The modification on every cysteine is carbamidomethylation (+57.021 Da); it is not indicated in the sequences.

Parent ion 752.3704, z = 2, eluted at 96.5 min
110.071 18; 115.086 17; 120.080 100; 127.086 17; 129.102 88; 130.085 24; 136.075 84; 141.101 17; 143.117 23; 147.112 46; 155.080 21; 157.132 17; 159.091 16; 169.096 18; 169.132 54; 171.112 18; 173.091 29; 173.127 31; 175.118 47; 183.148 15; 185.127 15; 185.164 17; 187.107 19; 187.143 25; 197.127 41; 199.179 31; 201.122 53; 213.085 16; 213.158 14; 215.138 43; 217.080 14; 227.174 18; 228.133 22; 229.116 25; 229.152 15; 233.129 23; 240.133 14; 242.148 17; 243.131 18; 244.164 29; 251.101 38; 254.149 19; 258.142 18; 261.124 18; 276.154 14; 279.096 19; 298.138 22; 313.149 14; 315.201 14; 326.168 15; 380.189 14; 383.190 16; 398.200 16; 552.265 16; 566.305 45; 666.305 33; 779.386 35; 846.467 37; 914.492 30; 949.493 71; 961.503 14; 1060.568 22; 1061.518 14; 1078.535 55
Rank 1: GDGPVQ[Deamidated]GIINFEQ[Deamidated]K
Conf.: firm
PTMs: deamidation on Q6 and deamidation on Q13
Error: +0.6 ppm
Bond coverage: 7 of 13
Source protein: Superoxide dismutase [Cu-Zn] (SOD1, P00441)
Organism: Homo sapiens
Precursor neutral mass: 1502.726 Da
Ion assignments: 120.08 (imm. F), 129.10 (y1-H2O), 130.09 (y1-NH3), 147.11 (y1), 254.15 (int GPV), 258.14 (y2-H2O), 276.15 (y2), 326.17 (int PVQ[Deamidated]), 383.19 (int GPVQ[Deamidated]), 552.27 (y4), 666.31 (y5), 779.39 (y6), 949.49 (y8), 1061.52 (y9-NH3), 1078.54 (y9)

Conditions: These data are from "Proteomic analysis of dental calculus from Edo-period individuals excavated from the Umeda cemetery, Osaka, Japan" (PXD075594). Species: Homo sapiens. Conditions of this sample: material: dental calculus (archaeological). Protease: trypsin. Spectra from Q Exactive Plus, fragmentation method HCD.